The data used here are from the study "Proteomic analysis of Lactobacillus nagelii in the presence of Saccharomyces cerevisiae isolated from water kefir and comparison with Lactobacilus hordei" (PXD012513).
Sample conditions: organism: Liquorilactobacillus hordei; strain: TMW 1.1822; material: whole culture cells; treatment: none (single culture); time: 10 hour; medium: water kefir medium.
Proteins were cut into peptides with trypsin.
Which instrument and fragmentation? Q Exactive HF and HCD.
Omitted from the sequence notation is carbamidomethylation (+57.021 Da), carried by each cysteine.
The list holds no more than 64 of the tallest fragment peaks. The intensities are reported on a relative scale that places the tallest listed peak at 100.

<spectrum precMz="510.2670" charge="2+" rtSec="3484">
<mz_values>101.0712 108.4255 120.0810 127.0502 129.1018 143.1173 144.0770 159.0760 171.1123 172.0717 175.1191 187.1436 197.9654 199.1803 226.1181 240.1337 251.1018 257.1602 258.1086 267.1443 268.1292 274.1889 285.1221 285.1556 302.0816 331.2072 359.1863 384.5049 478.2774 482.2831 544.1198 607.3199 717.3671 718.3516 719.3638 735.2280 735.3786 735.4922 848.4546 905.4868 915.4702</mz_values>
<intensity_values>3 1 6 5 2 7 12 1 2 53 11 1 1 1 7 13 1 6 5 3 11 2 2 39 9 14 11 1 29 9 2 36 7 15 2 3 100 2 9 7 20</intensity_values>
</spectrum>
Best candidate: NGIQEFGVR [99%]
Modified residues: none | Elemental formula: C44H70N14O14 | Error: -0.1 ppm | Intensity explained: 82% | Backbone bonds with an ion: 8 of 8 | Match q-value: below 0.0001 | Protein: Multidrug transporter (BSQ49_04080, A0A3Q8CBT4) | Location: 120-128 | Taxon: Liquorilactobacillus hordei
What each peak is: 101.0712 -> Q immonium, 120.0810 -> F immonium, 143.1173 -> int. GI-CO, 144.0770 -> a2, 171.1123 -> int. GI, 172.0717 -> b2, 175.1191 -> y1, 257.1602 -> a3, 258.1086 -> int. QE, 267.1443 -> b3-H2O, 268.1292 -> b3-NH3, 274.1889 -> y2, 285.1556 -> b3, 331.2072 -> y3, 359.1863 -> y6-H2O^2+, 478.2774 -> y4, 607.3199 -> y5, 717.3671 -> y6-H2O, 718.3516 -> y6-NH3, 735.3786 -> y6, 848.4546 -> y7, 905.4868 -> y8